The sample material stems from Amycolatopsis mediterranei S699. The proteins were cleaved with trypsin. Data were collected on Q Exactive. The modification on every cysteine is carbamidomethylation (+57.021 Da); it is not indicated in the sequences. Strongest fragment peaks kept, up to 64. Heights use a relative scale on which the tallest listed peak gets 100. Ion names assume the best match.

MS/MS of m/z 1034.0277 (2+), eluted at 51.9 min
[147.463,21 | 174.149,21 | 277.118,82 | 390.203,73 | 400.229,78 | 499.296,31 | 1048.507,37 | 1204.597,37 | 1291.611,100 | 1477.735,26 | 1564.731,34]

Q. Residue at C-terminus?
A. Arginine, i.e. R.

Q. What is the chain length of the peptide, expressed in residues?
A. It has 19 residues.

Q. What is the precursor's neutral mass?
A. Applying (m/z − 1.00728) × 2 yields 2066.041 Da.

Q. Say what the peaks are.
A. 400.229 [y3 +PQR]; 499.296 [y4 +V]; 1048.507 [y9]; 1204.597 [y11 +GV]; 1291.611 [y12 +S]; 1477.735 [y14 +SV]; 1564.731 [y15 +S]; 277.118 [b2 +FE]; 390.203 [b3 +L]

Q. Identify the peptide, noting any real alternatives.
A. FELLSSVSGVDYGVDVPQR [high]

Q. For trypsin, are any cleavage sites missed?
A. No.

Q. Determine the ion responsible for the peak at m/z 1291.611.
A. For m/z 1291.611, the assignment is y12: the last 12 residues (SGVDYGVDVPQR), charge 1+.

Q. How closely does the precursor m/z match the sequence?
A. Using the theoretical m/z of 1034.0233, one obtains an error of +4.3 ppm.